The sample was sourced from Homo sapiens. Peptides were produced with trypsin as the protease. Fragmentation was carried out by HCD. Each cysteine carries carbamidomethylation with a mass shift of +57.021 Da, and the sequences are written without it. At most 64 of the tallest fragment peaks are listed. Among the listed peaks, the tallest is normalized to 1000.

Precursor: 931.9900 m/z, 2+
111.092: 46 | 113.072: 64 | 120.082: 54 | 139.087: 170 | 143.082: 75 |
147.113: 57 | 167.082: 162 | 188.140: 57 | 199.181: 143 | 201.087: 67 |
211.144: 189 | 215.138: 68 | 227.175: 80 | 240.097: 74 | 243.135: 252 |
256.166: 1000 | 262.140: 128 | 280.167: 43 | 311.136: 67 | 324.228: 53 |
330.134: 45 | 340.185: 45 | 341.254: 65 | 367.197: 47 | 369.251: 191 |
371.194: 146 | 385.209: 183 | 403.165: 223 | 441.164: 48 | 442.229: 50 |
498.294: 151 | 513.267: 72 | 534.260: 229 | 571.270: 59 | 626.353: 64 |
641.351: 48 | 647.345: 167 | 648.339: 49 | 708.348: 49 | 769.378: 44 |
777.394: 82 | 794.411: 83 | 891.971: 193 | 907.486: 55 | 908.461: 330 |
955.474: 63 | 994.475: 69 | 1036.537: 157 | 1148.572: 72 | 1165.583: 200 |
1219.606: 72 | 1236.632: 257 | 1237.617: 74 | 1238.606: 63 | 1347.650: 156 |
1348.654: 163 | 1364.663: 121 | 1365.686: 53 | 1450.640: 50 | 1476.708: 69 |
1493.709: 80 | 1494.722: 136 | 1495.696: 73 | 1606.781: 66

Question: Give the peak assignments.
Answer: 147.113 y1 | 262.140 y2 | 648.339 y5 | 1237.617 y10 | 1365.686 y11 | 1494.722 y12 | 143.082 b2 | 256.166 b3 | 369.251 b4 | 498.294 b5 | 626.353 b6 | 955.474 b9 | 777.394 y6-H2O | 1148.572 y9-H2O | 1219.606 y10-H2O | 1348.654 y11-NH3 | 1476.708 y12-H2O | 341.254 a4 | 371.194 int LEQ | 442.229 int LEQA | 120.082 F immonium

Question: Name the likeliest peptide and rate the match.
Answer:
#1 AAILEQAEELFLLCDK (prob. 90%)

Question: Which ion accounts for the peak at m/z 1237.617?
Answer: m/z 1237.617 is assigned as y10, that is, the last 10 residues (AEELFLLCDK), charge 1+.

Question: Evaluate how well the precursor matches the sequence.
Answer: m/z calculated: 931.9821. Resulting error: +8.5 ppm.

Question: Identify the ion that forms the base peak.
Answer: At m/z 256.166 the ion is b3, which denotes the first 3 residues (AAI), charge 1+.